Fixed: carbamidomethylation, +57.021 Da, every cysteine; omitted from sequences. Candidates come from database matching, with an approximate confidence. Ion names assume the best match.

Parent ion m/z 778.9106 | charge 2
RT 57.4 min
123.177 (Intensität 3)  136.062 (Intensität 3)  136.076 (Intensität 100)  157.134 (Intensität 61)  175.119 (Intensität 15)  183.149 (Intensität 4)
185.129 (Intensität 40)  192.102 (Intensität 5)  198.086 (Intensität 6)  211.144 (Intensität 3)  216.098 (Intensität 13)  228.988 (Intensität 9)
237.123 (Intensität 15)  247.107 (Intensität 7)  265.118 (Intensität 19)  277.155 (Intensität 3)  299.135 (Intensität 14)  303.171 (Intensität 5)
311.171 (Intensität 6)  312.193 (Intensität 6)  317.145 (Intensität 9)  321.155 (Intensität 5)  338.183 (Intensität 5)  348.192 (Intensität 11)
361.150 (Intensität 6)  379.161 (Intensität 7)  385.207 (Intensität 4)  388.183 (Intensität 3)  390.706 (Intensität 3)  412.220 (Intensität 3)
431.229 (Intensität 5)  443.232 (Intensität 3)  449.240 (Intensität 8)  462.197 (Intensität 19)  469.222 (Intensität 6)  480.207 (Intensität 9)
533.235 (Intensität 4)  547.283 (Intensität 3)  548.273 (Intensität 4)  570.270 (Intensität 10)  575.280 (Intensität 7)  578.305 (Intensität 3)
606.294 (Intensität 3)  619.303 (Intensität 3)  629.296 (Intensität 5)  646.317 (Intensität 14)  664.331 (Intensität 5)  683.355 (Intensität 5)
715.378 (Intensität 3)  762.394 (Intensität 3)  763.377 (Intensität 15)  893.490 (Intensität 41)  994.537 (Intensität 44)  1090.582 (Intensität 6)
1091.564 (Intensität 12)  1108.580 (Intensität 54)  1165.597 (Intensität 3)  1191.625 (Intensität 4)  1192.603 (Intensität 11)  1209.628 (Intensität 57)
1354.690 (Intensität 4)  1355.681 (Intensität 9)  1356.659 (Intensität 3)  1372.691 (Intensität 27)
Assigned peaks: 175.119 (y1) | 338.183 (y2) | 469.222 (y3) | 570.270 (y4) | 683.355 (y5) | 390.706 (y6++) | 893.490 (y7) | 994.537 (y8) | 1108.580 (y9) | 1209.628 (y10) | 1372.691 (y11) | 185.129 (b2) | 348.192 (b3) | 449.240 (b4) | 664.331 (b6) | 321.155 (y2-NH3) | 762.394 (y6-H2O) | 763.377 (y6-NH3) | 1091.564 (y9-NH3) | 1191.625 (y10-H2O) | 1192.603 (y10-NH3) | 1354.690 (y11-H2O) | 431.229 (b4-H2O) | 646.317 (b6-H2O) | 157.134 (a2) | 183.149 (int IP-CO) | 198.086 (int TN-H2O) | 211.144 (int IP) | 216.098 (int TN) | 237.123 (int YT-CO) | 247.107 (int YT-H2O) | 265.118 (int YT) | 277.155 (int IY) | 299.135 (int TNT-H2O) | 312.193 (int TIP) | 317.145 (int TNT) | 361.150 (int YTN-H2O) | 379.161 (int YTN) | 443.232 (int PITM) | 480.207 (int YTNT) | 606.294 (int PITMY) | 136.076 (Y immonium)
Sequence: AIYTNTIPITMYR [very high, 99%]
PTMs: none
Formula: C71H113N17O20S
Theoretical neutral mass: 1555.8069 Da
Mass error: -0.1 ppm
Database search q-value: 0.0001

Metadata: The proteins were cleaved with trypsin. Run on Orbitrap Exploris 480, fragmented with HCD.